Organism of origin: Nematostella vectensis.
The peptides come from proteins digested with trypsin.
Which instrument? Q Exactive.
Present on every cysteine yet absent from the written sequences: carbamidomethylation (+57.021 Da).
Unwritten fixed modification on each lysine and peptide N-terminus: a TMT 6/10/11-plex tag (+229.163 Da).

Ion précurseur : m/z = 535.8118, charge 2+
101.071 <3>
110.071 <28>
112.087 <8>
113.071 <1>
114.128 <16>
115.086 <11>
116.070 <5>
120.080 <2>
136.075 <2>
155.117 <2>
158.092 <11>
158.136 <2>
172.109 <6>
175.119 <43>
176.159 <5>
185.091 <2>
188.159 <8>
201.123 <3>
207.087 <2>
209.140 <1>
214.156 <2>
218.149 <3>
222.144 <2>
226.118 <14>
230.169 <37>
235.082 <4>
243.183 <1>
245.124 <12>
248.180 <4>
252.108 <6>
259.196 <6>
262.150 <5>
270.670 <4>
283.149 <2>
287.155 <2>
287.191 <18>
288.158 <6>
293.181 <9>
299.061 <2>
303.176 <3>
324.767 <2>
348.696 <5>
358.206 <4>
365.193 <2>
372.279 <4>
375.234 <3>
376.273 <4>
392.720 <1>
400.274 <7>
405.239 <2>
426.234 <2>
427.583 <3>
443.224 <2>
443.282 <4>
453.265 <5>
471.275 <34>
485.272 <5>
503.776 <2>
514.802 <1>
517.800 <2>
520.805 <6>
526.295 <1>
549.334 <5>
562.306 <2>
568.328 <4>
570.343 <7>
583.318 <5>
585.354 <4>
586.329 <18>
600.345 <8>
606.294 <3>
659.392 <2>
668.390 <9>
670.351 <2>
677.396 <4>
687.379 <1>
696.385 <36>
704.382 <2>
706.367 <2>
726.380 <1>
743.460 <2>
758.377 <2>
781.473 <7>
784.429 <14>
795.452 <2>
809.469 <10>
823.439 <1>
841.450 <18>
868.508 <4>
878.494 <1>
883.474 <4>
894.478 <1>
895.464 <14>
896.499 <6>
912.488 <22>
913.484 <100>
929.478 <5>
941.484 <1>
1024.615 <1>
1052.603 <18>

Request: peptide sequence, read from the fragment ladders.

Taking the precursor at m/z 535.8118 with its charge of 2+, we get a neutral mass of 1069.609 Da.

The y ladder begins at 19.018 (water plus a proton) and is read from the C-terminus:
y1 175.119: +156.101 = R
y2 262.150: +87.031 = S
y3 375.234: +113.084 = L/I
y5 600.345: +225.111 = a mass that would fit P + Q
y6 687.379: +87.034 = S
y7 784.429: +97.050 = P
Taking the last y ion from MH+ leaves 286.19 = G with the terminal +229.16

b series read N-terminus first; origin at a proton (1.007):
b1 287.191: +286.184 = G with the terminal +229.16
b3 471.275: +184.084 = a mass that would fit P + S
b4 568.328: +97.053 = P
b5 696.385: +128.057 = Q
b6 809.469: +113.084 = L/I
b7 896.499: +87.030 = S
The gap from the last b ion to the whole peptide (MH+, less water) is 156.11, which corresponds to R

The peptide GPSPQLSR is the match, with a theoretical mass of 1069.608 Da. The masses do not tell L from I, so that choice is not read from the ladders.

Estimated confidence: 0.99
Matched peaks: 175.119 = y1 | 262.150 = y2 | 375.234 = y3 | 600.345 = y5 | 687.379 = y6 | 784.429 = y7 | 392.720 = y7(2+) | 287.191 = b1 | 471.275 = b3 | 568.328 = b4 | 696.385 = b5 | 809.469 = b6 | 896.499 = b7 | 158.092 = y1-NH3 | 245.124 = y2-NH3 | 358.206 = y3-NH3 | 583.318 = y5-NH3 | 670.351 = y6-NH3 | 453.265 = b3-H2O | 878.494 = b7-H2O | 259.196 = a1 | 443.282 = a3 | 668.390 = a5 | 781.473 = a6 | 868.508 = a7 | 426.234 = SPQL internal | 101.071 = Imm-Q | 112.087 = Imm-R-NH3 | 230.169 = cleaved tag